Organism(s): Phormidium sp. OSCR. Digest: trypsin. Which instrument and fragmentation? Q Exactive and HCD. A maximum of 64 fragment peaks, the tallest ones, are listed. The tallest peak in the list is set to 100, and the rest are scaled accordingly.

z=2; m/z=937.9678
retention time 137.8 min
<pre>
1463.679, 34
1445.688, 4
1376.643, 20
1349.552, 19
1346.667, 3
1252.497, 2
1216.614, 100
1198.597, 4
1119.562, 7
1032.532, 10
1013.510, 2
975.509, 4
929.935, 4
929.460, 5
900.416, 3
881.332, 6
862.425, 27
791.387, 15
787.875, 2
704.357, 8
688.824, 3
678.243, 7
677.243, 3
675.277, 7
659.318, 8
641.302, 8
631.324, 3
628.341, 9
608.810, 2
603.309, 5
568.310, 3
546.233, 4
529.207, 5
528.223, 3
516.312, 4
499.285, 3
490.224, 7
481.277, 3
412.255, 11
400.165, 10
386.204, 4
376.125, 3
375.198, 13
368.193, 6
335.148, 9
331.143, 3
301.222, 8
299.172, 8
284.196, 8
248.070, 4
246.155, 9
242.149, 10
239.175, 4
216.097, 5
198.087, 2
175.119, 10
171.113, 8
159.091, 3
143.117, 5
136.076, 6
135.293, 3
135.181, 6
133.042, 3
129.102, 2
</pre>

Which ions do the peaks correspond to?
y1: 175.119
y2: 246.155
y3: 375.198
y4: 490.224
y5: 603.309
y6: 704.357
y7: 791.387
y8: 862.425
y9: 975.509
y10: 1032.532
y11: 1119.562
y12: 1216.614
y12^2: 608.810
y13: 1376.643
y13^2: 688.824
y14: 1463.679
b2: 171.113
b3: 284.196
b4: 412.255
b5: 499.285
b6: 659.318
b9: 900.416
b10: 1013.510
y12-18: 1198.597
b5-18: 481.277
b6-18: 641.302
a2: 143.117
a6: 631.324
precursor-17^2: 929.460
int(QS-18): 198.087
int(QS): 216.097
int(LQ): 242.149
int(SC[Carbamidomethyl]): 248.070
int(GLQ): 299.172
int(QSC[Carbamidomethyl]): 376.125
int(GLQS): 386.204
imm. C(cam): 133.042

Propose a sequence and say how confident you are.
IGLQSC[Carbamidomethyl]PSGIASTLDEAR (confident)

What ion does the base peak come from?
m/z 1216.614 is due to y12, that is, the last 12 residues (PSGIASTLDEAR), charge 1+.

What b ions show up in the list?
b2, b3, b4, b5, b6, b9 and b10.

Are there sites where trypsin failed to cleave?
Zero.